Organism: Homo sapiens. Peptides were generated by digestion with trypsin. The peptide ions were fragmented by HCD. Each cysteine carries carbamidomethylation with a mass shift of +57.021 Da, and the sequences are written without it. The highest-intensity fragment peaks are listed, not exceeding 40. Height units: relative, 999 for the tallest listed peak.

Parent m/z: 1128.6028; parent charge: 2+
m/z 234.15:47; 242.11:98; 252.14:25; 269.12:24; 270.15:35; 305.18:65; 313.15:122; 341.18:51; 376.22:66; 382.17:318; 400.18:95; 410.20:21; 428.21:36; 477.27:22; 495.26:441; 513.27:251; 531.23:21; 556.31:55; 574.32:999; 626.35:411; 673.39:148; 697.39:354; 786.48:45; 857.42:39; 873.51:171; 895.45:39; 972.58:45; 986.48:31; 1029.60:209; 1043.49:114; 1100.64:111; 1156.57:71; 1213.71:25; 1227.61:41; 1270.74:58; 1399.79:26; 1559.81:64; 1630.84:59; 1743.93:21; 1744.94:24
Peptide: [Acetyl]-AQASLLACEGLAGVSLVPTAASK
Match probability: 0.99
Modified residues: acetylation on the N-terminus
Molecular formula: C97H166N26O33S
Calculated monoisotopic mass: 2255.1831 Da
Error: +3.5 ppm
Intensity explained: 96%
Species: Homo sapiens
Order not fixed by the main ion series: A1-Q2, S22-K23
Interpreted peaks: y2 234.15, b2 242.11, int. PTA-H2O 252.14, int. PTA 270.15, y3 305.18, b3 313.15, int. PTAA 341.18, y4 376.22, b4-H2O 382.17, b4 400.18, y5 477.27, b5-H2O 495.26, b5 513.27, y6-H2O 556.31, y6 574.32, b6 626.35, y7 673.39, b7 697.39, y8 786.48, b8 857.42, y9 873.51, y10 972.58, y11 1029.60, b10 1043.49, y12 1100.64, b11 1156.57, y13 1213.71, b12 1227.61, y14 1270.74, y15 1399.79, y16 1559.81, y17 1630.84, y18 1743.93, y18 iso1 1744.94